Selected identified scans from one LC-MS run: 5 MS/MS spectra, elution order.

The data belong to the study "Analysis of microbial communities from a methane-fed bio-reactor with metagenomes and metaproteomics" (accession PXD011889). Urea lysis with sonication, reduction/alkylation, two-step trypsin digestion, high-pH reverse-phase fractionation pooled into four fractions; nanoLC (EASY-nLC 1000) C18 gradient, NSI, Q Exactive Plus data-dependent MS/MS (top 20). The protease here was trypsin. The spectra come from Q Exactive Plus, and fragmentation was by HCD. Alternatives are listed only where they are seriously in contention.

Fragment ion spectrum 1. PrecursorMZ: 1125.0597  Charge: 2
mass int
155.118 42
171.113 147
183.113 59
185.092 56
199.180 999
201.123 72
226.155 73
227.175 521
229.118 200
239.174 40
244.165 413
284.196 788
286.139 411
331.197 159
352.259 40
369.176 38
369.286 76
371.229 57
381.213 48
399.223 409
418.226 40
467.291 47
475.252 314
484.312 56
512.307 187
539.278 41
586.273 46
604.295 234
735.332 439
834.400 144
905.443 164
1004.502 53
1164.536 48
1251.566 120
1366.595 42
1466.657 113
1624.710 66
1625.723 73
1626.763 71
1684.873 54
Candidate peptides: {"IIGIDLGTTNSC[Carbamidomethyl]VAVMEGSSPK": "99%"}
Matched intensity: 88%
From protein: Chaperone protein DnaK (dnaK, A0ABX6EHL0)
Residues the ladder does not order: I4-D5, L6-T8, T9-N10, P21-K22
Peak identities: {"y2": 244.165, "y3": 331.197, "y4": 418.226, "y5": 475.252, "y6": 604.295, "y7": 735.332, "y8": 834.400, "y9": 905.443, "y10": 1004.502, "y11": 1164.536, "y12": 1251.566, "y14": 1466.657, "b2": 227.175, "b3": 284.196, "b5": 512.307, "y2-H2O": 226.155, "a2": 199.180, "a5": 484.312, "IG internal": 171.113, "SP internal": 185.092, "ID-CO internal": 201.123, "ID internal": 229.118, "GID internal": 286.139, "IGID internal": 399.223}

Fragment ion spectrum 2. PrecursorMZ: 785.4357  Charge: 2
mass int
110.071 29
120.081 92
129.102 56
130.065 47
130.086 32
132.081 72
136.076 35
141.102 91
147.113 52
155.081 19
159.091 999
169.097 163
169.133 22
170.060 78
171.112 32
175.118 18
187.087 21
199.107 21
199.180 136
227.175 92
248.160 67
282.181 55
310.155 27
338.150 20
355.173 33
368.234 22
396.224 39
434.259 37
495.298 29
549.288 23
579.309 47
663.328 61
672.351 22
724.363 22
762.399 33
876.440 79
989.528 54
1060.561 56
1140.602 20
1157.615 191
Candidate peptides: {"LLWPAINVNDSVTK": "99%"}
Matched intensity: 78%
Residues the ladder does not order: S11-V12
Peak identities: {"y1": 147.113, "y2": 248.160, "y4": 434.259, "y5": 549.288, "y6": 663.328, "y7": 762.399, "y8": 876.440, "y9": 989.528, "y10": 1060.561, "y11": 1157.615, "y11^2+": 579.309, "y12^2+": 672.351, "b2": 227.175, "y1-H2O": 129.102, "y1-NH3": 130.086, "a2": 199.180, "PA-CO internal": 141.102, "PA internal": 169.097, "PAI internal": 282.181, "PAIN internal": 396.224, "W immonium": 159.091}

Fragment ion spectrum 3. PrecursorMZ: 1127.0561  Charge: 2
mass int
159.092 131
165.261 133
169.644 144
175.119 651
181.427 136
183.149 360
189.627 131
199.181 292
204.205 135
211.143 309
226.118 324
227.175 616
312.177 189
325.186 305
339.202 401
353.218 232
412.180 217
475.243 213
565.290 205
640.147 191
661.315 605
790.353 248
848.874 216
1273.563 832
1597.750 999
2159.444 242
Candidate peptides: {"LLGSVGEPINPEAWEWYHR": "90%"}
Matched intensity: 73%
Residues the ladder does not order: G3-E7, P8-N10, P11-W14
Peak identities: {"y1": 175.119, "y2": 312.177, "y3": 475.243, "y4": 661.315, "y5": 790.353, "y9": 1273.563, "y12": 1597.750, "b2": 227.175, "b4-H2O": 353.218, "a2": 199.181, "PI-CO internal": 183.149, "PI internal": 211.143, "PIN internal": 325.186, "NPEA internal": 412.180, "W immonium": 159.092}

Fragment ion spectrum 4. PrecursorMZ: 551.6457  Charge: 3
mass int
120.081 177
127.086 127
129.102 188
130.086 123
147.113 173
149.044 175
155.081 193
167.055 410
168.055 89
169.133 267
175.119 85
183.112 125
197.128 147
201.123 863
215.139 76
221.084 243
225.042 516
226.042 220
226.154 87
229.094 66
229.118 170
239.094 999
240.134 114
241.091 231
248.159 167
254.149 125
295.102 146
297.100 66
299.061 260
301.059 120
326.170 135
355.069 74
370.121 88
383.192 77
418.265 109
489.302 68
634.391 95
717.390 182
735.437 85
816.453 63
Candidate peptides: {"EIGPVDILVNNAGITK": "90%"}
Matched intensity: 28%
From protein: Acetoacetyl-CoA reductase (phbB, A0A3G8M1I9)
Residues the ladder does not order: E1-L8, G13-I14
Peak identities: {"y1": 147.113, "y2": 248.159, "y4": 418.265, "y5": 489.302, "y7": 717.390, "y8": 816.453, "y1-H2O": 129.102, "y1-NH3": 130.086, "y4-NH3^2+": 201.123, "a2": 215.139, "GPV internal": 254.149}

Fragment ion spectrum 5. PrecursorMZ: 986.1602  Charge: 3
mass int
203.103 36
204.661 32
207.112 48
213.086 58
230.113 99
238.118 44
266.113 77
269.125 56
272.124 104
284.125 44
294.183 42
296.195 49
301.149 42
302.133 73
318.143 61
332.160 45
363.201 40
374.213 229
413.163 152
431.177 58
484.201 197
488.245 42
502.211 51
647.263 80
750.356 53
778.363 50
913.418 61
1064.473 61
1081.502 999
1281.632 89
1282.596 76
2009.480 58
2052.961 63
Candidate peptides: {"ETAEAYLGQTVTQAVITVPAYFNDAQR": "90%"}
Matched intensity: 79%
From protein: Chaperone protein DnaK (dnaK_1, A0A9W6GRY0)
Residues the ladder does not order: E1-A3, Y6-L7, G8-T10, V11-I16, T17-V18, P19-A20, F22-D24, A25-R27
Peak identities: {"y3": 374.213, "y6": 750.356, "y7": 913.418, "y9": 1081.502, "y11": 1281.632, "b3": 302.133, "b4": 431.177, "b5": 502.211, "b7": 778.363, "b10": 1064.473, "b2-H2O": 213.086, "b3-H2O": 284.125, "b4-H2O": 413.163, "b5-H2O": 484.201, "b6-H2O": 647.263, "a2": 203.103, "QT internal": 230.113, "AEA internal": 272.124, "TQA internal": 301.149, "PAY internal": 332.160}